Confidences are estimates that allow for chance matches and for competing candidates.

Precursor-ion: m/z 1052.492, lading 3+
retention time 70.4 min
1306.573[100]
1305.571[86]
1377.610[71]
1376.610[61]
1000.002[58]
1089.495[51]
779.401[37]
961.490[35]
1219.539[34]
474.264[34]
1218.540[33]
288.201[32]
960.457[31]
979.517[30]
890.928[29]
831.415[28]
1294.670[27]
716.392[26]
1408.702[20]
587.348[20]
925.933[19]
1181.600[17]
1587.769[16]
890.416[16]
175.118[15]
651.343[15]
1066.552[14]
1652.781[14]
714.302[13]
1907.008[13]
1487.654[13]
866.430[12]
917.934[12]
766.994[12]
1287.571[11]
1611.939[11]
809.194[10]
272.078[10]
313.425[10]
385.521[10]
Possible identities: {"IAESHLQSISN[+0.9840]LNENQASEEEDELGELR": 0.70, "IAESHLQSISNLN[+0.9840]ENQASEEEDELGELR": 0.20}
From protein: Protein phosphatase 1 regulatory subunit 1B (PPP1R1B, Q9UD71); Protein positions: 85-112
Peak assignments (top candidate): y1 at 175.12, y2 at 288.20, y4 at 474.26, y5 at 587.35, b6 at 651.34, y6 at 716.39, b7 at 779.40, y7 at 831.42, b8 at 866.43, b16²⁺ at 890.42, b17²⁺ at 925.93, y8 at 960.46, b9 at 979.52, b10 at 1066.55, y9 at 1089.50, y10 at 1218.54, y10 13C at 1219.54, y11-H2O at 1287.57, b12 at 1294.67, y11 at 1305.57, y11 13C at 1306.57, y12 at 1376.61, y12 13C at 1377.61, b13 at 1408.70, y13-NH3 at 1487.65

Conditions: The biological material was derived from Homo sapiens. The digest was prepared with trypsin. Mass spectrometer Orbitrap Fusion Lumos, fragmentation HCD.